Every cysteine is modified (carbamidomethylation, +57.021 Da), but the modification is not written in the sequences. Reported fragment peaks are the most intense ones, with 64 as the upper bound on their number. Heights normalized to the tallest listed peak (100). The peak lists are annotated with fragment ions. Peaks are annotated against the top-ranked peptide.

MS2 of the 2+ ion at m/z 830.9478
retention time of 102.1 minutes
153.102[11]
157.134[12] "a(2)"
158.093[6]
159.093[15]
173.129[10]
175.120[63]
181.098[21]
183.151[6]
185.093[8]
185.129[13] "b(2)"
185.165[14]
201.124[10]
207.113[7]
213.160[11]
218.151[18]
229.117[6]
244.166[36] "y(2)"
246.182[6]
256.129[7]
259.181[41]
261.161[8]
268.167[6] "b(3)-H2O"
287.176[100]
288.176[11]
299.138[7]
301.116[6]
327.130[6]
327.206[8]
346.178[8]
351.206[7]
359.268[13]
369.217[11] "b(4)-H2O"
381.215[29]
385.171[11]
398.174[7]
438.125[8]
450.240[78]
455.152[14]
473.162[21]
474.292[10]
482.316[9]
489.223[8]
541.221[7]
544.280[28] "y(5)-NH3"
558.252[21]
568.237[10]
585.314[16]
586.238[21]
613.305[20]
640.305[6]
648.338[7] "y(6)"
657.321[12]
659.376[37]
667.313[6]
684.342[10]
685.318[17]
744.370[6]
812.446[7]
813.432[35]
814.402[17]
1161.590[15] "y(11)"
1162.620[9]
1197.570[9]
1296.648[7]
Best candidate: ALTTIDGELVSSMVPK
Reliability: high
Could also be: none in contention
Mods: none
Molecular formula: C72H125N17O25S
Monoisotopic mass: 1659.8753 Da
Backbone bonds with an ion: 4 of 15
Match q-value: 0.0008
Measured neutral mass: 1659.881 Da

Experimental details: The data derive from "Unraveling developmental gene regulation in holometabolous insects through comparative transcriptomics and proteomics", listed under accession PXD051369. Organism(s): Bombyx mori. Sample details: material: whole animal; time: pupa, day 3 post-pupation; stage: pupa. Proteolysis: trypsin. Tandem mass spectra were obtained on Orbitrap Exploris 480 by means of HCD fragmentation.